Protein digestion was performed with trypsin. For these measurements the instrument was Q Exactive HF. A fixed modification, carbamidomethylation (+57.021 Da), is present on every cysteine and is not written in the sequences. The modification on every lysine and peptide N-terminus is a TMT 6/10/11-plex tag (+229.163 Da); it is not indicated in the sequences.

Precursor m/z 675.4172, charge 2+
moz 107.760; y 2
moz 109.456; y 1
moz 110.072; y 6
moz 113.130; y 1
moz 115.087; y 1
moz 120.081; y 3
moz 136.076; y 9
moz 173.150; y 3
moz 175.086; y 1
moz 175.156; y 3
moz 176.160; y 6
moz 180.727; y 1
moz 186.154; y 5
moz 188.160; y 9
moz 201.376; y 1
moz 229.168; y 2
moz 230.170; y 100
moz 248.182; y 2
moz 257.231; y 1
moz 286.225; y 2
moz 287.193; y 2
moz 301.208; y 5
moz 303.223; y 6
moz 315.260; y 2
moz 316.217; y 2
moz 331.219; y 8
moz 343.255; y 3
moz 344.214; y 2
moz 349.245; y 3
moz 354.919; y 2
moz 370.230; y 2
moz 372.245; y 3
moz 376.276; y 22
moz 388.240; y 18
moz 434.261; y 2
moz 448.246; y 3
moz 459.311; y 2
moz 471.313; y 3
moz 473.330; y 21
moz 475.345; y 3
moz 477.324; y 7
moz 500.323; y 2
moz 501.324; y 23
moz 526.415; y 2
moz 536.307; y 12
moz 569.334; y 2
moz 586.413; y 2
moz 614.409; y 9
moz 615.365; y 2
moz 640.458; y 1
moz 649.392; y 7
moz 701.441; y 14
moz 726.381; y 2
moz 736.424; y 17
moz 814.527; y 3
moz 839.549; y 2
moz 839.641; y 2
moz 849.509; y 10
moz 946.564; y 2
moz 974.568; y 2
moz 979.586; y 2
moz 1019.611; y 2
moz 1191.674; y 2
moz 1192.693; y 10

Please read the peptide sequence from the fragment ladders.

The precursor ion at m/z 675.4172 carries charge 2+, so its neutral mass is 1348.820 Da.

y ladder (C-terminus first), start = water + proton (19.018):
y1 376.276: +357.258 = K(+229.16)
y2 536.307: +160.031 = C(+57.02)
y3 649.392: +113.085 = L/I
y4 736.424: +87.032 = S
y5 849.509: +113.085 = L/I
y7 1019.611: +170.102 = a gap consistent with A + V, or G + L/I
Between the last y ion and the whole peptide (MH+): 330.22 = T with the terminal +229.16

The b series is read from the N-terminus and starts from a proton (1.007):
b1 331.219: +330.212 = T with the terminal +229.16
b2 388.240: +57.021 = G
b3 501.324: +113.084 = L/I
b4 614.409: +113.085 = L/I
b5 701.441: +87.032 = S
b6 814.527: +113.086 = L/I
Difference between MH+ less water and the last b ion: 517.29 = a gap consistent with C(+57.02) + K(+229.16)

Sequence matched: TGIISLCK (theoretical mass 1348.815 Da). The mass differences alone cannot distinguish L from I.

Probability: 0.99
Fragment matches: 230.170 cleaved tag, 303.223 a1, 331.219 b1, 370.230 b2-H2O, 376.276 y1, 388.240 b2, 473.330 a3, 501.324 b3, 536.307 y2, 586.413 a4, 614.409 b4, 649.392 y3, 701.441 b5, 736.424 y4, 814.527 b6, 849.509 y5, 1019.611 y7